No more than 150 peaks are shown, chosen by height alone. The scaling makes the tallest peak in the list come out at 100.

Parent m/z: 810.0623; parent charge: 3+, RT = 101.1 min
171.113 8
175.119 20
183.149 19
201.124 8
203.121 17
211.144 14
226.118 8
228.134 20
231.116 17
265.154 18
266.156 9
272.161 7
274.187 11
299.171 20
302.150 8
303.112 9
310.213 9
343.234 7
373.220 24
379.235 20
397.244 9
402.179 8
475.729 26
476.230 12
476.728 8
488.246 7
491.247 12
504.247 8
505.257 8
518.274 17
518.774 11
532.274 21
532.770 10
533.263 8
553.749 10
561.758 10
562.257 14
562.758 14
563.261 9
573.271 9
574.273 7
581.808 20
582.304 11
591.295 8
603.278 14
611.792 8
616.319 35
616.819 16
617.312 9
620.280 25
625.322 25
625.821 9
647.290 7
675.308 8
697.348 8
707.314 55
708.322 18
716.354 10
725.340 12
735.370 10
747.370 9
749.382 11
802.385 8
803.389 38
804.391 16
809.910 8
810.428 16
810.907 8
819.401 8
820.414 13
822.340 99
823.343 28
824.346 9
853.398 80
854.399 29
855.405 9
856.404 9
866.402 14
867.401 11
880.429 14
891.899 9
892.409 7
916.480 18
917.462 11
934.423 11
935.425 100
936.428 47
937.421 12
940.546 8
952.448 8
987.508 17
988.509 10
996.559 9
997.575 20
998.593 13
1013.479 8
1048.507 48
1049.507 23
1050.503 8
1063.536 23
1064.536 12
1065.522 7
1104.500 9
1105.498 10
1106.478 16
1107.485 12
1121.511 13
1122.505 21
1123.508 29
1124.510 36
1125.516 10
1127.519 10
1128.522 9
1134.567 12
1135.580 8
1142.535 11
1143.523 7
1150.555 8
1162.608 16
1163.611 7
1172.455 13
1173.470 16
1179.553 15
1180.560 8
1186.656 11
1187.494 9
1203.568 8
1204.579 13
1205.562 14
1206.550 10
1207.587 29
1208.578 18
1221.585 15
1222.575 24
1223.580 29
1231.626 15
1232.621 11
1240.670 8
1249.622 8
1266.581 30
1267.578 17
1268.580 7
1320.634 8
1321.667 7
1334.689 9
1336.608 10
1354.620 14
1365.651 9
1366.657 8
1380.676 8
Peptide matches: {"AC(cam)AATHLQPLVAM(ox)LIDSGC(cam)EVR": "99%"}
Modifications: carbamidomethylation on C2, oxidation on M13 and carbamidomethylation on C19
Monoisotopic mass: 2427.1709 Da
Precursor error: -2.4 ppm
Intensity explained: 38%
Bond coverage: 14 of 21
From protein: Gamma-glutamyl phosphate reductase (proA, A0A3G8M9T9)
Protein positions: 268-289
Measured neutral mass: 2427.165 Da
Stretches of unproven order: A1-A3, A4-L7, A12-M13, G18-C19
Fragment matches:
y1 +R 175.119
y2 +V 274.187
y5 +GC(cam)E 620.280
y6 +S 707.314
y7 +D 822.340
y8 +I 935.425
y9 +L 1048.507
y11 +AM(ox) 1266.581
y12 +V 1365.651
b3 +AC(cam)A 303.112
b7 725.340
b8 +Q 853.398
b9^2 +P 475.729
b10 +L 1063.536
b10^2 532.274
b11 +V 1162.608
b11^2 581.808
b13 +AM(ox) 1380.676
b19^2 1013.479
a7 697.348
int. PLV 310.213
b9^2 13C 476.230
b9^2 13C2 476.728
y6 13C 708.322
y7 13C 823.343
y7 13C2 824.346
b8 13C 854.399
b8 13C2 855.405
b8 13C3 856.404
y8 13C 936.428
y9 13C 1049.507
y9 13C2 1050.503
b10 13C 1064.536
b11 13C 1163.611
y11 13C 1267.578
y11 13C2 1268.580
y12 13C 1366.657

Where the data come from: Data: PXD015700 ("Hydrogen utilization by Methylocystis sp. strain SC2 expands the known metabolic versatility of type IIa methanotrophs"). The sample under study is from Methylocystis hydrogenophila. Sample conditions: strain: SC2; material: cells. The peptides result from digestion with trypsin. Instrument = Q Exactive.